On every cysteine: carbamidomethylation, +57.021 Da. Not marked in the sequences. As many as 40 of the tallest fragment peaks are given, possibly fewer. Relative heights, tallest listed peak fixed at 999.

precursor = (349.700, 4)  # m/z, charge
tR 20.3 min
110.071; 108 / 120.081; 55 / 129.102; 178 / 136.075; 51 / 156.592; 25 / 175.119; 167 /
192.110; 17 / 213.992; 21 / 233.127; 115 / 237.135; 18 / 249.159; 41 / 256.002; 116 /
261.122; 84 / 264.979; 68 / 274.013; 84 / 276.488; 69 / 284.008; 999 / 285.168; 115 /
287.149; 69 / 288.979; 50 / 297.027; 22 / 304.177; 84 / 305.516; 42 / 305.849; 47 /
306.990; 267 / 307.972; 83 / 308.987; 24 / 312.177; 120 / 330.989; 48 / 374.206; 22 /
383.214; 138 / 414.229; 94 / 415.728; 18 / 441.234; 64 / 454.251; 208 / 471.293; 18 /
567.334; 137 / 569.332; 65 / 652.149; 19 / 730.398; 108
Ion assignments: 175.119 -> y1, 312.177 -> y2, 156.592 -> y2++, 383.214 -> y3, 192.110 -> y3++, 454.251 -> y4, 567.334 -> y5, 730.398 -> y6, 414.229 -> y7++, 276.488 -> y7+++, 304.177 -> b2, 441.234 -> b3, 569.332 -> b4, 285.168 -> b4++, 287.149 -> b2-NH3, 233.127 -> PY-CO internal, 261.122 -> PY internal, 374.206 -> PYL internal, 110.071 -> H immonium, 120.081 -> F immonium, 136.075 -> Y immonium
Sequence: FRHKPYLAAHR
ID confidence: very high, 99%
Molecular formula: C65H98N22O13 | Calculated monoisotopic mass: 1394.7684 Da | Intensity explained: 47% | Bond coverage: 9 of 10 | Protein match: DNA-binding protein REPIN1 (REPIN1, Q9BWE0) | Organism: Homo sapiens | Residues the ladder does not order: F1-R2

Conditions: Derived from Homo sapiens. The experiment used HCD for fragmentation.